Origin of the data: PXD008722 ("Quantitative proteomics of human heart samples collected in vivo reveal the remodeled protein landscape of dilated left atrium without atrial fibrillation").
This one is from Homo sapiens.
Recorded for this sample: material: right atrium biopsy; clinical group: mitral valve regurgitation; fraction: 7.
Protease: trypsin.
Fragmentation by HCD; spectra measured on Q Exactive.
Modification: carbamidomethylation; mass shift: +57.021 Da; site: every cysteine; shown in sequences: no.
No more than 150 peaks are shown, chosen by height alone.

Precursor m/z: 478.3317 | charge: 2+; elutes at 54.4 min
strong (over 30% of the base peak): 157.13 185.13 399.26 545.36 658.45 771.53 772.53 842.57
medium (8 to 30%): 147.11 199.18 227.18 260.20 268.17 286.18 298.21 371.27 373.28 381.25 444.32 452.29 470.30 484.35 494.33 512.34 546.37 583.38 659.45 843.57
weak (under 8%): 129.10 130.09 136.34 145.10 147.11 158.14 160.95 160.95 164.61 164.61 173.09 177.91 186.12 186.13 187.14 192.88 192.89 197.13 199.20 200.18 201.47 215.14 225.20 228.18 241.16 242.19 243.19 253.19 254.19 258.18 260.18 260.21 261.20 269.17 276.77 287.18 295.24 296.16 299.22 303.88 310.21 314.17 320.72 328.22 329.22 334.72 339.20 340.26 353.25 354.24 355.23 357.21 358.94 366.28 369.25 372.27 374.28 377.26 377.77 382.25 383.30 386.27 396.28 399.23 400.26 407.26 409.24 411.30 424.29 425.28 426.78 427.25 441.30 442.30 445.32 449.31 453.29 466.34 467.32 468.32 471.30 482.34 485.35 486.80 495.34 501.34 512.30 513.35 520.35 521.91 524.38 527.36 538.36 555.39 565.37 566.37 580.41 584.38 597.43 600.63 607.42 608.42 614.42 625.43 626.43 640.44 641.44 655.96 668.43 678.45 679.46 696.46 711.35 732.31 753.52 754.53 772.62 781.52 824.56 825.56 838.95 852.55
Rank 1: LALLTAILK, 0.98
Monoisotopic mass: 954.6478 Da
Explained intensity: 88%
Bonds covered: 8 of 8
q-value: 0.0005
Labelled peaks:
y1: 147.11
y2: 260.20
y3: 373.28
y4: 444.32
y5: 545.36
y6: 658.45
y7: 771.53
y7^2: 386.27
y8: 842.57
b2: 185.13
b3: 298.21
b4: 411.30
b5: 512.34
b6: 583.38
b7: 696.46
y1-18: 129.10
y1-17: 130.09
y2-18: 242.19
y5-18: 527.36
y6-18: 640.44
y6-18^2: 320.72
y7-18: 753.52
y7-18^2: 377.26
y8-18: 824.56
b5-18: 494.33
b6-18: 565.37
b7-18: 678.45
a2: 157.13
a4: 383.30
a5: 484.35
a6: 555.39
int(TA-28): 145.10
int(TA): 173.09
int(LT-28): 187.14
int(LT-18): 197.13
int(LL-28): 199.18
int(LT): 215.14
int(LL): 227.18
int(LTA-18): 268.17
int(LTA): 286.18
int(LLT-18): 310.21
int(LLT): 328.22
int(ALLT): 399.26
a2+i: 158.14
b2+i: 186.13
int(LL-28)+i: 200.18
int(LL)+i: 228.18
y2-18+i: 243.19
y2+i: 261.20
int(LTA-18)+i: 269.17
int(LTA)+i: 287.18
b3+i: 299.22
int(LLT)+i: 329.22
y3+i: 374.28
y7-18^2+i: 377.77
int(ALLT)+i: 400.26
y4+i: 445.32
a5+i: 485.35
b5-18+i: 495.34
b5+i: 513.35
y5+i: 546.37
b6-18+i: 566.37
b6+i: 584.38
y6-18+i: 641.44
y6+i: 659.45
b7-18+i: 679.46
y7-18+i: 754.53
y7+i: 772.53
y8-18+i: 825.56
y8+i: 843.57